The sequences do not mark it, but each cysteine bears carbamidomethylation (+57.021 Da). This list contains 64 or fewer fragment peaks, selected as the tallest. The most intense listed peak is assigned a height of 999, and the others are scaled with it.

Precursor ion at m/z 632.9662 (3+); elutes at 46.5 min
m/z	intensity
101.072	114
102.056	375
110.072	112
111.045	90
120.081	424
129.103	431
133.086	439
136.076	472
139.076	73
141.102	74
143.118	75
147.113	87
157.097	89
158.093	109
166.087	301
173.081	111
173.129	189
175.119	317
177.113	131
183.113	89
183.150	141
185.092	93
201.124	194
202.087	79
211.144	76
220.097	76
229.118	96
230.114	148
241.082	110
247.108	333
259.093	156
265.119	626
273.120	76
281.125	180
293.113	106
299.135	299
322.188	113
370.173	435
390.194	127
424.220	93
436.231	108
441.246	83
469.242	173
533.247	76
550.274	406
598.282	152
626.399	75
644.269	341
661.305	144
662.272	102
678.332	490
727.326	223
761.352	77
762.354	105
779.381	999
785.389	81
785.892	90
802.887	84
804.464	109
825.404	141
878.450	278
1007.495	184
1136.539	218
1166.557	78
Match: EYPSNAVEEVTQNNFR (high, 99%)
Modified residues: none
Elemental formula: C81H121N23O30
Monoisotopic mass: 1895.8650 Da
Precursor error: +6.2 ppm
Bond coverage: 10 of 15
Taxon: Homo sapiens
Labelled peaks: y1 = 175.119, y2 = 322.188, y3 = 436.231, y4 = 550.274, y5 = 678.332, y6 = 779.381, y6^2 = 390.194, y7 = 878.450, y8 = 1007.495, y9 = 1136.539, y14^2 = 802.887, b2 = 293.113, b7 = 761.352, y1-NH3 = 158.093, y4-NH3 = 533.247, y5-NH3 = 661.305, y6-NH3 = 762.354, b6-H2O = 644.269, a1 = 102.056, a2 = 265.119, int. PS-CO = 157.097, int. VT-CO = 173.129, int. VT-H2O = 183.113, int. PS = 185.092, int. VT = 201.124, int. VE = 229.118, int. TQ = 230.114, int. EE-H2O = 241.082, int. EE = 259.093, int. SNA = 273.120, int. PSN-H2O = 281.125, int. PSN = 299.135, int. PSNA = 370.173, int. PSNAV = 469.242, int. PSNAVE = 598.282, immonium Q = 101.072, immonium F = 120.081, immonium Y = 136.076

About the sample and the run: Species of origin: Homo sapiens. Recorded for this sample: material: plasma; extract: strong anion exchange eluate, 1.6 M NaCl, chondroitinase ABC; method: Q Exactive, HCD. The method of fragmentation was HCD.